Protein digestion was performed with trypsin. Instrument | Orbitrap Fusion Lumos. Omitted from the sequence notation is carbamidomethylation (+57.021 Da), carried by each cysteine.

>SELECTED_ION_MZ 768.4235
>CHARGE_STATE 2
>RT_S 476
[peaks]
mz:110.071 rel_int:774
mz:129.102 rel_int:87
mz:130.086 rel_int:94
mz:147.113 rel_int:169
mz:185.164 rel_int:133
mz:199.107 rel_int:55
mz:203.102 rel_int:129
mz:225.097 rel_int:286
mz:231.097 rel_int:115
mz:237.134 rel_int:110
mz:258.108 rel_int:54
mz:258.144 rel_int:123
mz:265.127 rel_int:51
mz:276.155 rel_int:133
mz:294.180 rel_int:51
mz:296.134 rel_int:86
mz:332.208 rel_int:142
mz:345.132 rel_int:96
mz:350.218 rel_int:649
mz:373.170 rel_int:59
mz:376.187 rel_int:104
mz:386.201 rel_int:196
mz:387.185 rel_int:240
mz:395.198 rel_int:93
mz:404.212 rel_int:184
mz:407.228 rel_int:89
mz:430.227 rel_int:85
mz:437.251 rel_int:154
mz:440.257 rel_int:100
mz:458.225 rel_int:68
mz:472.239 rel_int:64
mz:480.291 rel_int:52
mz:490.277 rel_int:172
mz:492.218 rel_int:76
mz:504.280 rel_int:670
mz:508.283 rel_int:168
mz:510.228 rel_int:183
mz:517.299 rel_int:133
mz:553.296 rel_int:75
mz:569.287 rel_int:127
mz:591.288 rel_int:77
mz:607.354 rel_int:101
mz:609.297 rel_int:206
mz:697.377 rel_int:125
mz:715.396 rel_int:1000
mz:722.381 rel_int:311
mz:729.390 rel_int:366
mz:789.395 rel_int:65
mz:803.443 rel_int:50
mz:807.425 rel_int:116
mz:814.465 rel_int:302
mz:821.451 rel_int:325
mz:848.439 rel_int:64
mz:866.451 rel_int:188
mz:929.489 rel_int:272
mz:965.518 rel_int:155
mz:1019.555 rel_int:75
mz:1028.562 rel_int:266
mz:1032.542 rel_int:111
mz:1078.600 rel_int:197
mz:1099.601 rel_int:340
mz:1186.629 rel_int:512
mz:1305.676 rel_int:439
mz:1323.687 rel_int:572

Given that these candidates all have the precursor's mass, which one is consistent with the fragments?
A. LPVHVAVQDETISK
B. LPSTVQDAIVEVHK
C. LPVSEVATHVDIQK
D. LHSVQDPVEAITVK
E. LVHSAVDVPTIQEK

The answer is E.

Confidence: 99%
Matched peaks: immonium H (110.07), y1-H2O (129.10), y1-NH3 (130.09), y1 (147.11), a2 (185.16), internal-PT (199.11), internal-HS (225.10), internal-VH (237.13), internal-QE (258.11), y2-H2O (258.14), y2 (276.16), internal-HSA (296.13), b3-H2O (332.21), b3 (350.22), internal-SAVD (373.17), y3-H2O (386.20), y3-NH3 (387.19), y3 (404.21), b4 (437.25), internal-TIQE (472.24), a5 (480.29), b5-H2O (490.28), b5 (508.28), y4 (517.30), b6 (607.35), y6 (715.40), b7 (722.38), b8-H2O (803.44), y7 (814.47), b8 (821.45), y8 (929.49), b10 (1019.56), y9 (1028.56), y10 (1099.60), y11 (1186.63), y12-H2O (1305.68), y12 (1323.69)